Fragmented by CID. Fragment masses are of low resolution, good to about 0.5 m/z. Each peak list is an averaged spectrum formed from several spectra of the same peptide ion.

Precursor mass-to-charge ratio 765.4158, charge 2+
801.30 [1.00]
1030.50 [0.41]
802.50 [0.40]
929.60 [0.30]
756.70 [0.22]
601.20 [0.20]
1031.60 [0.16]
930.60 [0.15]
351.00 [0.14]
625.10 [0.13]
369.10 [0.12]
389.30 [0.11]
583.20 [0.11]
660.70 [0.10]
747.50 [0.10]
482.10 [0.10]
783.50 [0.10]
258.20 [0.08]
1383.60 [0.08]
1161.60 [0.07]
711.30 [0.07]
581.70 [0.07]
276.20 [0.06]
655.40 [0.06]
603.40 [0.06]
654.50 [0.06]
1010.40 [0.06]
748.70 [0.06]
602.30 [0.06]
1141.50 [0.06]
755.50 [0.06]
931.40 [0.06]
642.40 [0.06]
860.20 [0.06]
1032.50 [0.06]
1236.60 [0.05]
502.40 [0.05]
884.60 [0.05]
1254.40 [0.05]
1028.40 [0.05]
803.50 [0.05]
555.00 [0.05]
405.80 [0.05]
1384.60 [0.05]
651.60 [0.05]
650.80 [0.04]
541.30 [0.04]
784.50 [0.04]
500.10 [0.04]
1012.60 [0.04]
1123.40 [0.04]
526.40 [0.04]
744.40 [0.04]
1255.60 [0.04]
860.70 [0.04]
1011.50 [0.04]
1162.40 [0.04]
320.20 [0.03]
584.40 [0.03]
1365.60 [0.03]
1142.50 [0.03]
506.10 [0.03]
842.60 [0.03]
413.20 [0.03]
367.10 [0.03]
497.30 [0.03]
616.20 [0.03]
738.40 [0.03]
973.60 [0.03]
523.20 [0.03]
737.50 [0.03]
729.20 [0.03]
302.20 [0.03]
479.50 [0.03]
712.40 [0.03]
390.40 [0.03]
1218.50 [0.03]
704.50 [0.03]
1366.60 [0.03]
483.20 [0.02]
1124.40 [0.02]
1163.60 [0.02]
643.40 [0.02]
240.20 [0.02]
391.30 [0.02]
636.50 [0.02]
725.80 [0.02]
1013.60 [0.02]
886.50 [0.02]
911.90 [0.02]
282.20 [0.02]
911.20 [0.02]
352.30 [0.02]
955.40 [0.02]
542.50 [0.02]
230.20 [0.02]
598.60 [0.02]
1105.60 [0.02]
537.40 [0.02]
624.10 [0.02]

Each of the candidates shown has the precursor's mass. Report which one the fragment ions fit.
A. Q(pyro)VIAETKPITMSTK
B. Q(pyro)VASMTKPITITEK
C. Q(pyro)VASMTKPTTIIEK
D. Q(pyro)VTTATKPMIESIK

C: Q(pyro)VASMTKPTTIIEK. Matched b and y ions by option: 7 for A, 16 for B, 21 for C and 5 for D.

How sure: 0.99
Matched peaks:
y7 801.30
y9 1030.50
y8 929.60
prec-18^2 756.70
b6 601.20
y9 iso1 1031.60
y8 iso1 930.60
b4-18 351.00
y11^2 625.10
b4 369.10
y3 389.30
b6-18 583.20
y12^2 660.70
b5-18 482.10
y7-18 783.50
y2-18 258.20
b13 1383.60
y10 1161.60
b7-18 711.30
y2 276.20
y5 603.40
b10-18 1010.40
b6 iso1 602.30
b11 1141.50
b12-18 1236.60
y4 502.40
b10 1028.40
b13 iso1 1384.60
b5 500.10
y9-18 1012.60
y10 iso1 1162.40
b13-18 1365.60
b11 iso1 1142.50
b7 729.20
y3 iso1 390.40
y6 704.50
b3 282.20